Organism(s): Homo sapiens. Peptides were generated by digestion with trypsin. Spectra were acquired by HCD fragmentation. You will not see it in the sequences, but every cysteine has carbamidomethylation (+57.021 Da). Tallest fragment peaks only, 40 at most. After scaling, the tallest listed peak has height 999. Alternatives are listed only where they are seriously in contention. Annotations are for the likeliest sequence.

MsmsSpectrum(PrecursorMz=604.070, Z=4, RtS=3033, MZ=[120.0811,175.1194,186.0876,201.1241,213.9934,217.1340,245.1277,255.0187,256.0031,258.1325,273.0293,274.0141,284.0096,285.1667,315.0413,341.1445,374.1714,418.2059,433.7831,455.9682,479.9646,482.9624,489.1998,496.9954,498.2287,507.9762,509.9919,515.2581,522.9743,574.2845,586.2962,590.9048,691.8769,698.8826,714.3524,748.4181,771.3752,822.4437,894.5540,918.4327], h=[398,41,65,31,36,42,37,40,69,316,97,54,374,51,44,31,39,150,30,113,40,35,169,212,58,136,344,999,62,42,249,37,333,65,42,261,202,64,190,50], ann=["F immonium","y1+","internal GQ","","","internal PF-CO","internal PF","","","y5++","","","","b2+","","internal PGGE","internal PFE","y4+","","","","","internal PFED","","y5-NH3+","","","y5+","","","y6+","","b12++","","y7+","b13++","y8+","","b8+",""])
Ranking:
- QRPTKALVPFEDLFGQAPGGER - 90%
Mods: none; Formula: C108H169N31O32; Protein match: Evolutionarily conserved signaling intermediate in Toll pathway, mitochondrial (ECSIT, Q9BQ95); Protein positions: 63-84; Taxon: Homo sapiens; Measured neutral mass: 2412.251 Da; Residues the ladder does not order: Q1-R2, P3-V8, P9-D12, G19-E21